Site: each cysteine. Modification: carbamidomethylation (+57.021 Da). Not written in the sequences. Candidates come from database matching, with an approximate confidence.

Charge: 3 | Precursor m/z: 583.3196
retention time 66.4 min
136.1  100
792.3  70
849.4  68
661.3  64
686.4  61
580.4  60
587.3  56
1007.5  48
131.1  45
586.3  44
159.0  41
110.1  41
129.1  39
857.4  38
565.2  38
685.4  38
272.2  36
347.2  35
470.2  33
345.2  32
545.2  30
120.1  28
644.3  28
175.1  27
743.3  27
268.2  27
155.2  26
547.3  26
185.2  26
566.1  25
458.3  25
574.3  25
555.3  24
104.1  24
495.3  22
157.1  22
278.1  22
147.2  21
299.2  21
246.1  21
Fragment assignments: 147.2 [y1 +K], 347.2 [y3 +AE], 547.3 [y5 +SI], 661.3 [y6 +N], 792.3 [y7 +M], 157.1 [b3++ +KIA], 580.4 [b6 +PGL], 743.3 [b7 +Y], 857.4 [b8 +N], 129.1 [y1-H2O], 644.3 [y6-NH3], 104.1 [Imm-M], 136.1 [Imm-Y]
Sequence: KIAPGLYNVMNSIAEK - 0.99
Modified residues: none | Elemental formula: C78H130N20O23S | Calculated mass: 1746.9338 Da | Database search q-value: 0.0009 | Precursor neutral mass: 1746.937 Da | Stretches of unproven order: K1-A3, P4-L6, S12-I13, A14-E15

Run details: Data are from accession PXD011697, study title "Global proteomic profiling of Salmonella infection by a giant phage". Organism(s): Salmonella phage SPN3US. Recorded for this sample: material: cells; medium: M9CA medium with glucose. Digestion protease: trypsin. The instrument used was Orbitrap Fusion Lumos. Expect fragment mass errors of up to 0.5 m/z.